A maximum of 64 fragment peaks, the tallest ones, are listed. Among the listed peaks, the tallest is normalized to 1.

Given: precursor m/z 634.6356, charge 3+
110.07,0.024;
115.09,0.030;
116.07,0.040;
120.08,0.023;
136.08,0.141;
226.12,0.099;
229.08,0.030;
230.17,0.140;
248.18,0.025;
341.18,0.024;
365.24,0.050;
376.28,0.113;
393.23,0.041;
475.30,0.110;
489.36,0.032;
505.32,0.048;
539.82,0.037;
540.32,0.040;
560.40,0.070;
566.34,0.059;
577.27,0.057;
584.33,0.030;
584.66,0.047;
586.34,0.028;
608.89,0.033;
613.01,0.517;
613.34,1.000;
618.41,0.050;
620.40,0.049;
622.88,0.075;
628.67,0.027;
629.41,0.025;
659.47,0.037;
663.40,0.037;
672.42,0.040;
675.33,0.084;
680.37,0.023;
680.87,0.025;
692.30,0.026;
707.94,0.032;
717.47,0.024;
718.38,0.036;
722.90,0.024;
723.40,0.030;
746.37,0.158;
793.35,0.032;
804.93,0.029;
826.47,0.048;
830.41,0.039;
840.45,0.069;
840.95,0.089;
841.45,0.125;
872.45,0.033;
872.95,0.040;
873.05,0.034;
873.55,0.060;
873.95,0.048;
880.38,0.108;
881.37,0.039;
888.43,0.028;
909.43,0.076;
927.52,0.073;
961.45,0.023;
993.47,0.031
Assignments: 577.27 y4; 692.30 y5; 793.35 y6; 880.38 y7; 993.47 y8; 675.33 b4; 746.37 b5; 909.43 b6; 718.38 a5; 136.08 immonium Y; 230.17 tag ion
Potential peptides:
1) [TMT6plex]-EVC[Carbamidomethyl]GAYLSTDWSER (prob. 99%)
Precursor mass error: +1.1 ppm | Backbone bonds with an ion: 7 of 13 | Organism: Homo sapiens | Residues whose order the peaks leave open: E1-G4, W11-R14

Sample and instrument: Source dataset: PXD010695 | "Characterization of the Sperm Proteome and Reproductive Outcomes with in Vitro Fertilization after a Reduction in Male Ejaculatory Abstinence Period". Organism(s): Homo sapiens. Proteins were subjected to digestion with trypsin. Instrument: Orbitrap Fusion (fragmentation by HCD).